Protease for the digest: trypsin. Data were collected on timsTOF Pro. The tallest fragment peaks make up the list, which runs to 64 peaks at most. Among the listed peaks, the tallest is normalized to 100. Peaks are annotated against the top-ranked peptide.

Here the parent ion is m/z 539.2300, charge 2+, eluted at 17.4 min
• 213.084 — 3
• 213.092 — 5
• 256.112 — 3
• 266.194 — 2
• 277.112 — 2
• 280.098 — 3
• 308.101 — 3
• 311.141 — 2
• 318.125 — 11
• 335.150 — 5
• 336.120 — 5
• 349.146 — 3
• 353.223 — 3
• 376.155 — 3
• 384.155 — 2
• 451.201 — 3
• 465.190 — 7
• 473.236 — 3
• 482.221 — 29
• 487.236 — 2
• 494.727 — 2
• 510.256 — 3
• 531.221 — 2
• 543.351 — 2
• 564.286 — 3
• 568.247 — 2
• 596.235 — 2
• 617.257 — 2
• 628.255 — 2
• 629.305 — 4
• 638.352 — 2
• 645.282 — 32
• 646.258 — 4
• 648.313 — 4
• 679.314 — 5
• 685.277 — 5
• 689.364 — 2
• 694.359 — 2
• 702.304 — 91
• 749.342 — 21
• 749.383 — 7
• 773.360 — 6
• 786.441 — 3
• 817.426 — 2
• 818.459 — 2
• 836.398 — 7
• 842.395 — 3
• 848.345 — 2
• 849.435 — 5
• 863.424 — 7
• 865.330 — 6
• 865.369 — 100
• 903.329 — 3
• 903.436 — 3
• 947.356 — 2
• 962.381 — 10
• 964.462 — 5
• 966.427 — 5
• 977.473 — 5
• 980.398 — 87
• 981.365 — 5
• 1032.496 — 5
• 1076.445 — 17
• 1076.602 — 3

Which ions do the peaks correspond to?
213.08 b2
311.14 internal YF
318.13 y2-17
335.15 y2
336.12 internal DYG
376.16 b3
384.16 internal YGY
465.19 y3-17
482.22 y3
531.22 internal YGYF
596.24 b5
628.26 y4-17
645.28 y4
685.28 y5-17
702.30 y5
848.35 y6-17
865.37 y6
903.33 b7
962.38 y7-18
980.40 y7

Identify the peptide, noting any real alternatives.
- PDYGYFC[+57.0215]R (99%)

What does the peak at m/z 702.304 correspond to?
m/z 702.304 is labelled y5, which refers to the last 5 residues (GYFCR), charge 1+.

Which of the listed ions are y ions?
y2, y3, y4, y5, y6 and y7.

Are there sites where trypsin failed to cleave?
None.

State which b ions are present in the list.
b2, b3, b5 and b7.